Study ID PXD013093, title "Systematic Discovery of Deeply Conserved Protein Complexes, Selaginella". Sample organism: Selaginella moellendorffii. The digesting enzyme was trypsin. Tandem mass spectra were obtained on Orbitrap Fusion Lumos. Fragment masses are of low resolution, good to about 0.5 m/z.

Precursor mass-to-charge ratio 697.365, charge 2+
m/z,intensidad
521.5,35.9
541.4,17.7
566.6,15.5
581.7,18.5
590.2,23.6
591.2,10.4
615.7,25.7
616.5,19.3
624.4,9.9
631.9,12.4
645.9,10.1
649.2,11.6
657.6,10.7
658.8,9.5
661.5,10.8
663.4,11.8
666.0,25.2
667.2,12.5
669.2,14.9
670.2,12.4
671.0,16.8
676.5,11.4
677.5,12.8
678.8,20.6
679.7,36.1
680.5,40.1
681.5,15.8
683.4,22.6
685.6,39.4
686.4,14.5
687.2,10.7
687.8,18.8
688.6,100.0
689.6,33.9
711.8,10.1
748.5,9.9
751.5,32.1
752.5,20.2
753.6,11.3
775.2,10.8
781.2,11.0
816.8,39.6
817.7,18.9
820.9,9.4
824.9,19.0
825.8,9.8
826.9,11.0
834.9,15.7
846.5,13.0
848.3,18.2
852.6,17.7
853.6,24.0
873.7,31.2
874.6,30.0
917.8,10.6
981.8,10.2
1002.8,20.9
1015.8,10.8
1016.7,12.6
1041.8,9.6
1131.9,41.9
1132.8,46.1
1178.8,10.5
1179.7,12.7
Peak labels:
m/z 688.6: precursor-H2O++
m/z 1131.9: y11
m/z 816.8: y8
m/z 521.5: b4
m/z 873.7: y9
m/z 1002.8: y10
m/z 817.7: y8 13C
m/z 566.6: y11++
Sequence: YVEEGPTTSLLGK
Certainty: strong
Modified residues: none; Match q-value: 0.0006; Protein: Mechanosensitive ion channel MscS domain-containing protein (SELMODRAFT_171202, D8RG58); Species: Selaginella moellendorffii; Measured neutral mass: 1392.715 Da; Stretches of unproven order: Y1-V2, P6-K13